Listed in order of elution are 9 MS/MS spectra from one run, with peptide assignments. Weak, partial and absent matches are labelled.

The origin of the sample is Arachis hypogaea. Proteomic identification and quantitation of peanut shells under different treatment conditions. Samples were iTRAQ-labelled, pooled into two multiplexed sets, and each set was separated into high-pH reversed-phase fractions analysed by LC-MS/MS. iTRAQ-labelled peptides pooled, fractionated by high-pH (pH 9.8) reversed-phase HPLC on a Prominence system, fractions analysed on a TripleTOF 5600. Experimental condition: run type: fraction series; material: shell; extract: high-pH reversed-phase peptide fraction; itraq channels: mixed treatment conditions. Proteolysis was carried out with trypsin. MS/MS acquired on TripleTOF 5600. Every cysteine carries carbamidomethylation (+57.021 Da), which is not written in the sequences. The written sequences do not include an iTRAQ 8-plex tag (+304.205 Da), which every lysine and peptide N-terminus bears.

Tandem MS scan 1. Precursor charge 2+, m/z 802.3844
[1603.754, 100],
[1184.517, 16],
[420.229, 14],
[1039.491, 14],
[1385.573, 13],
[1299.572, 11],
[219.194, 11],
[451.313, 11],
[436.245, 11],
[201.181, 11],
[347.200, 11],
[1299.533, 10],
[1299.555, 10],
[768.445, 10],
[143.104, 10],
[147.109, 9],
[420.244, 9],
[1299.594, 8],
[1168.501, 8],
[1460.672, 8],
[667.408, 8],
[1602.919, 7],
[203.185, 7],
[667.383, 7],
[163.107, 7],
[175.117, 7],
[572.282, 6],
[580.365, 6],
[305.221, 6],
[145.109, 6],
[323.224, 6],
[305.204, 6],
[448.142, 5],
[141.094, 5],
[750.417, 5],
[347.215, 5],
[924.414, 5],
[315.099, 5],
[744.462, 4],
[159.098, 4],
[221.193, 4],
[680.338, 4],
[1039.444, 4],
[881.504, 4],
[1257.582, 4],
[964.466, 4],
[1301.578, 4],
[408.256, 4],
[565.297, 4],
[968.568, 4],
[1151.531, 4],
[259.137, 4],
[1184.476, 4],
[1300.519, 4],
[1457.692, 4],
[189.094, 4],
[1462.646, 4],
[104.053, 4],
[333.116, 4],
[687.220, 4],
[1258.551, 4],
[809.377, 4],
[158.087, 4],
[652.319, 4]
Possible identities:
- METEEAFDATR (very likely)
Modified residues: only the fixed ones
Precursor mass error: +2.5 ppm
Neutral mass: 1602.754 Da
Peak annotations: immonium M 104.053 | y1 175.117 | y2-NH3 259.137 | y3 347.200 | a1 408.256 | b1 436.245 | b2 565.297 | y6 680.338 | y7 809.377 | b5 924.414 | y9 1039.444 | y10 1168.501 | b8 1257.582

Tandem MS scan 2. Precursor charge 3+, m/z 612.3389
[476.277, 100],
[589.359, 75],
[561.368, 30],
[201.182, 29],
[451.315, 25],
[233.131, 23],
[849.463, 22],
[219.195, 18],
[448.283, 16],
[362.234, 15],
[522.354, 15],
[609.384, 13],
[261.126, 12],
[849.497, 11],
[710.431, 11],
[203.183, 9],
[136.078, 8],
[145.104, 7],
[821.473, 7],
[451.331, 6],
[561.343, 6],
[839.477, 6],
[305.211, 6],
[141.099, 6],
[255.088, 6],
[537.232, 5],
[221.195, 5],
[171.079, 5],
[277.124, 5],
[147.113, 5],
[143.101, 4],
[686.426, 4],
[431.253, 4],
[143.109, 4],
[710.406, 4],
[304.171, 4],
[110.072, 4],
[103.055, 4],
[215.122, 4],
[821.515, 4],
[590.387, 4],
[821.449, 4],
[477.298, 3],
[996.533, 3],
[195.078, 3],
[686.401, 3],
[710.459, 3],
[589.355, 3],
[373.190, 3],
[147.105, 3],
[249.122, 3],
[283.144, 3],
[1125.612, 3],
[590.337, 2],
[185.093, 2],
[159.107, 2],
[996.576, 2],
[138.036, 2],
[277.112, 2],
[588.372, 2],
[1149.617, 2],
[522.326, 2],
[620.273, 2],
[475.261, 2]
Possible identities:
- GNIPYFETSAK (toss-up)
- GNLPYFETSAK (toss-up)
The sequence fits with Ile and with Leu.
Neutral mass: 1833.995 Da
Peak annotations, assuming the first: immonium Y 136.078 | cleaved tag 305.211 | b1 362.234 | a2 448.283 | y1 451.315 | b2 476.277 | y2 522.354 | internal PYFE 537.232 | a3 561.368 | b3 589.359 | y3 609.384 | y4 710.431 | y5-H2O 821.473 | y5 839.477 | b5 849.463 | b6 996.533 | y7 1149.617

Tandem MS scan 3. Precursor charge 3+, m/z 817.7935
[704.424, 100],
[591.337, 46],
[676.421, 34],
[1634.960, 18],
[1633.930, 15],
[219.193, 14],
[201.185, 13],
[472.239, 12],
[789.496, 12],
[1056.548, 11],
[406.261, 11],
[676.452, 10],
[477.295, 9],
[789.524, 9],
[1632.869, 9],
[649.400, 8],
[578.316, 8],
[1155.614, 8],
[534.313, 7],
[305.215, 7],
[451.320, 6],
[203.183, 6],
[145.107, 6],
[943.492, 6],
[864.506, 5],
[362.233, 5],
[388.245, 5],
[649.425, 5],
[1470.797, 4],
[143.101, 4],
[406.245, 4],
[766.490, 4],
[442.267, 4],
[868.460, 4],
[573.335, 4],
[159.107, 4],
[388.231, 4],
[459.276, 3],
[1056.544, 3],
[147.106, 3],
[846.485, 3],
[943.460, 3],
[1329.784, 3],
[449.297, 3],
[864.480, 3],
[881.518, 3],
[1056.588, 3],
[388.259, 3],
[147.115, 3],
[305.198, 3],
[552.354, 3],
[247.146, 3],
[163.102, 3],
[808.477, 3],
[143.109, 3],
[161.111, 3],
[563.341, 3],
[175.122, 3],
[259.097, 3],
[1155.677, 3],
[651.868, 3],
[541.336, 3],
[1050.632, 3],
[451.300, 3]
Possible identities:
- HVAESDIVFVSVNTPTK (very likely)
Modified residues: only the fixed ones
Precursor mass error: -1.8 ppm
Neutral mass: 2450.359 Da
Peak annotations: b1 442.267 | y1 451.320 | b6 2+ 472.239 | b2 541.336 | y2 552.354 | b8 2+ 578.316 | y3 649.425 | y5-H2O 846.485 | y5 864.506 | b6 943.492 | b7 1056.548 | b8 1155.614 | b11-H2O 1470.797

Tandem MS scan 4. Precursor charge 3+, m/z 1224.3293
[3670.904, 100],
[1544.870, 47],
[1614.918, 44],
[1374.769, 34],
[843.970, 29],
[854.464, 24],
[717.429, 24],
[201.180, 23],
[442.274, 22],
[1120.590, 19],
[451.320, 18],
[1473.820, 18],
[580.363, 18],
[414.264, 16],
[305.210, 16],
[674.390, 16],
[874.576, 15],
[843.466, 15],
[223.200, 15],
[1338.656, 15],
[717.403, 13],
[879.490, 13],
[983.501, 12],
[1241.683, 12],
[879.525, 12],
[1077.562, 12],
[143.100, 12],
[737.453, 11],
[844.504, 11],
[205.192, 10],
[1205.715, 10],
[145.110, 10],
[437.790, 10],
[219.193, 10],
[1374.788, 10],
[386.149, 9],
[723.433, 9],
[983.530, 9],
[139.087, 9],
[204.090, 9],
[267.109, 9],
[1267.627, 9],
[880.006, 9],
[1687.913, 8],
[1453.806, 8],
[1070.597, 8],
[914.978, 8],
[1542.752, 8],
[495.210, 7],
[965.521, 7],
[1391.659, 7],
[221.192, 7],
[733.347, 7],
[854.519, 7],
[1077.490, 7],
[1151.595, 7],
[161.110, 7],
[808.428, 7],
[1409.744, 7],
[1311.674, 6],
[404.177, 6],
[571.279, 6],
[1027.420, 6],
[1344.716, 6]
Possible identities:
- HKIEEEVAAAAAVGSGGFAFHEHHEK (near certain)
Modified residues: only the fixed ones
Precursor mass error: +6.6 ppm
Neutral mass: 3669.966 Da
Peak annotations: b2 2+ 437.790 | b1 442.274 | y1 451.320 | y2 580.363 | y3 717.429 | b10 2+ 843.970 | y4 854.464 | b2 874.576 | b11 2+ 879.490 | y5-H2O 965.521 | y5 983.530 | y6 1120.590 | y7 1267.627 | b21 2+ 1344.716 | b6 1374.788 | y10 1542.752 | b8 1544.870

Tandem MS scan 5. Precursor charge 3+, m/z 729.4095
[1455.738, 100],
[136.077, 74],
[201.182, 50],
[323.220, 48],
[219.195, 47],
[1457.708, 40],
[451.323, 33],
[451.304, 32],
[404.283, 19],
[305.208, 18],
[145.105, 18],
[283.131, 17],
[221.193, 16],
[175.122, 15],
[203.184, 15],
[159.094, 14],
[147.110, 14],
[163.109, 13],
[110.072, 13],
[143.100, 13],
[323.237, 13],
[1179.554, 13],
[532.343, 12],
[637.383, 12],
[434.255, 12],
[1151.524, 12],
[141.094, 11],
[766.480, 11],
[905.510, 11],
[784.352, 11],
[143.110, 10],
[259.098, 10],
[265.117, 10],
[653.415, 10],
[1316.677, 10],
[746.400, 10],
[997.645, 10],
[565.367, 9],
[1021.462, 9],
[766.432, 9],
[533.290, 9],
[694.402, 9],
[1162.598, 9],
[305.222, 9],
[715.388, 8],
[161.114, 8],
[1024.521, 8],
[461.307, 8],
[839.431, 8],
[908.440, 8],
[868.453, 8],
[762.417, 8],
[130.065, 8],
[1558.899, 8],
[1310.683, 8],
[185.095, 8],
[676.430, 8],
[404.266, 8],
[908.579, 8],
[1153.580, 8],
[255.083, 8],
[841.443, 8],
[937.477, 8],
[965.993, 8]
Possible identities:
- FLEENQNVAALTTK (very likely)
Modified residues: only the fixed ones
Precursor mass error: -6.3 ppm
Neutral mass: 2185.207 Da
Peak annotations: y1 451.323 | b2 565.367 | y3 653.415 | b3 694.402 | y6 908.579 | b5 937.477

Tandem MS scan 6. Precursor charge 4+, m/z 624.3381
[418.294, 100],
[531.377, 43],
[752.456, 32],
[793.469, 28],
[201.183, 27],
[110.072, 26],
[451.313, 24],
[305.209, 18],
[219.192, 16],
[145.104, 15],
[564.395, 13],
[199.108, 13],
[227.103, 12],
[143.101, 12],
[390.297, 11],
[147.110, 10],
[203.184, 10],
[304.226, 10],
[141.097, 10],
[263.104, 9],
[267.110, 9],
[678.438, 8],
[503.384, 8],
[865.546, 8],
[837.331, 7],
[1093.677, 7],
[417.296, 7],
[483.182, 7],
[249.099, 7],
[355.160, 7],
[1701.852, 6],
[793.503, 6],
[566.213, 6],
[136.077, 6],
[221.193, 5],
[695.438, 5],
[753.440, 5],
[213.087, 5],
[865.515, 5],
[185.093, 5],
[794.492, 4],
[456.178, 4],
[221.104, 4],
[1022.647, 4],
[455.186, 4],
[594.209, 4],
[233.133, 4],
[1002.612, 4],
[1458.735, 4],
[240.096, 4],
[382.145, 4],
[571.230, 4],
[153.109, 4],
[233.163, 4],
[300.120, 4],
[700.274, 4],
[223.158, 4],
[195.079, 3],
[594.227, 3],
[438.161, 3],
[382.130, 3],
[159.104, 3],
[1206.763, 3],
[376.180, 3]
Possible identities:
- LLFDPEQTDEHIGMLK (near certain)
Modified residues: only the fixed ones
Precursor mass error: -6.6 ppm
Neutral mass: 2493.323 Da
Peak annotations: immonium H 110.072 | internal DP 213.087 | cleaved tag 305.209 | internal PEQ 355.160 | internal LFD 376.180 | internal DEH 382.130 | a1 390.297 | b1 418.294 | y1 451.313 | internal TDEH 483.182 | a2 503.384 | b2 531.377 | y2 564.395 | internal PEQTD 571.230 | b3 678.438 | y3 695.438 | internal PEQTDE 700.274 | y4 752.456 | b4 793.469 | y5 865.546 | y6 1002.612 | y10-NH3 1458.735 | y12 1701.852

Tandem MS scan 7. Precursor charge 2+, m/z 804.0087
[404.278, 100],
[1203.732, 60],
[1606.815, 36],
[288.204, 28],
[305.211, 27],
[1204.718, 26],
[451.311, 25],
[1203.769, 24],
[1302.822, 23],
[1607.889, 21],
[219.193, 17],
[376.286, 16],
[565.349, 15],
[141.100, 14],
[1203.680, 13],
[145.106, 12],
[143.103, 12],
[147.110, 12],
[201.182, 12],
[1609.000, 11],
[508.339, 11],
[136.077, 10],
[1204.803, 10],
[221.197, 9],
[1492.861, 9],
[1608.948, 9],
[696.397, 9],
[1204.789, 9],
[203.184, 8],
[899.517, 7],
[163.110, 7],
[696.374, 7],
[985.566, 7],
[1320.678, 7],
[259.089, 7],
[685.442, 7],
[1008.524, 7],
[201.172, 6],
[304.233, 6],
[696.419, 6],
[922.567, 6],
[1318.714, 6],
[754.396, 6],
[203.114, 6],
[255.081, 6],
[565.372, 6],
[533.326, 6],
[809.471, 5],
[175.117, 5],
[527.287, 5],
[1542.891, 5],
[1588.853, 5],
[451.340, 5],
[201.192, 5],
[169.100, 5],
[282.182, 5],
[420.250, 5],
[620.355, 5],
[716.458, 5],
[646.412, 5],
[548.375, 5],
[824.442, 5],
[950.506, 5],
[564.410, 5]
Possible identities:
- VPALLIMGGK (near certain)
Modified residues: only the fixed ones
Precursor mass error: -4.5 ppm
Neutral mass: 1606.003 Da
Peak annotations: cleaved tag 305.211 | a1 376.286 | b1 404.278 | y1 451.311 | y2 508.339 | y3 565.372 | b4 685.442 | y4 696.397 | y5 809.471 | y6 922.567 | y9 1203.732

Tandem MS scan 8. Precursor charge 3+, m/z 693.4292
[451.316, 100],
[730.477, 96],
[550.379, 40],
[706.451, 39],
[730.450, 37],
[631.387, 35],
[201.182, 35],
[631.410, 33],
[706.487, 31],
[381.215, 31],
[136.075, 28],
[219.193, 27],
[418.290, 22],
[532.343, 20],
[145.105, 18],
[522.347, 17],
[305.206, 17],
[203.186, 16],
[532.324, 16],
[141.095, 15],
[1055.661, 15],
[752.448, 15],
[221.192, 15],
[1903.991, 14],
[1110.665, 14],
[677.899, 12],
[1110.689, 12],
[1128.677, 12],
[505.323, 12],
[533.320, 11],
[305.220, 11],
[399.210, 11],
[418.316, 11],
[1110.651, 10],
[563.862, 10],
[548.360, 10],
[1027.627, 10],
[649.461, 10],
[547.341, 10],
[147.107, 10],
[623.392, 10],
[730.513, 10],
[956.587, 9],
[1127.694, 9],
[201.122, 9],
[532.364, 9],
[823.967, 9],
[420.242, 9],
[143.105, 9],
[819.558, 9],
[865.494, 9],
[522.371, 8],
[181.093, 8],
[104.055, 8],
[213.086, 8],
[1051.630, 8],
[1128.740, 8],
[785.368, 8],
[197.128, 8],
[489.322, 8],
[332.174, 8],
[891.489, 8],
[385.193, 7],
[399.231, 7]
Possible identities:
- LNVVPTVTMLGVVK (near certain)
Modified residues: only the fixed ones
Precursor mass error: -6.6 ppm
Neutral mass: 2077.266 Da
Peak annotations: immonium M 104.055 | b1 418.290 | y1 451.316 | b2 532.343 | y2 550.379 | b3 631.410 | y3 649.461 | y4 706.487 | b4 730.477 | y5 819.558 | b7 1027.627 | y7 1051.630 | b8-H2O 1110.689 | b8 1128.677

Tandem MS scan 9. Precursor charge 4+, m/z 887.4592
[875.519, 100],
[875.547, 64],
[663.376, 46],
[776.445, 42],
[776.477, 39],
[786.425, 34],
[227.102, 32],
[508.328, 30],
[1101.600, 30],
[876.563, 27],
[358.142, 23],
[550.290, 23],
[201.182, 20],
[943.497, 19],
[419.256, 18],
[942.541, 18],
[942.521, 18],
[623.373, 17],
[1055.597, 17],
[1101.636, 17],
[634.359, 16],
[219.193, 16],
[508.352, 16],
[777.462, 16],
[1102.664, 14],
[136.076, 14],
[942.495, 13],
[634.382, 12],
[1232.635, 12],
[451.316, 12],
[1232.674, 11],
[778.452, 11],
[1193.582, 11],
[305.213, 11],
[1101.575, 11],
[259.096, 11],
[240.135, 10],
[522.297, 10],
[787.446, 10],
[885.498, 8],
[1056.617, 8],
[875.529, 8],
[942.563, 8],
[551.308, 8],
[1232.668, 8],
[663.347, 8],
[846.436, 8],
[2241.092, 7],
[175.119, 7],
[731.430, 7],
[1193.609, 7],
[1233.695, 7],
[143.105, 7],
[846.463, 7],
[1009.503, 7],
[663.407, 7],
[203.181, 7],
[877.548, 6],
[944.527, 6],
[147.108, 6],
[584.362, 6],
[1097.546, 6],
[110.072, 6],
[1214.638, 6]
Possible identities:
- SIEPDPSALLQHIADSFDLPSDYFAQLPR (very likely)
Modified residues: only the fixed ones
Precursor mass error: +2.6 ppm
Neutral mass: 3545.808 Da
Peak annotations: immonium H 110.072 | immonium Y 136.076 | y1 175.119 | cleaved tag 305.213 | y5 584.362 | b3 634.382 | b4 731.430 | b5 846.463 | b6 943.497 | y8 1009.503 | b8 1101.575 | y10 1193.582 | b9 1214.638 | b18 2241.092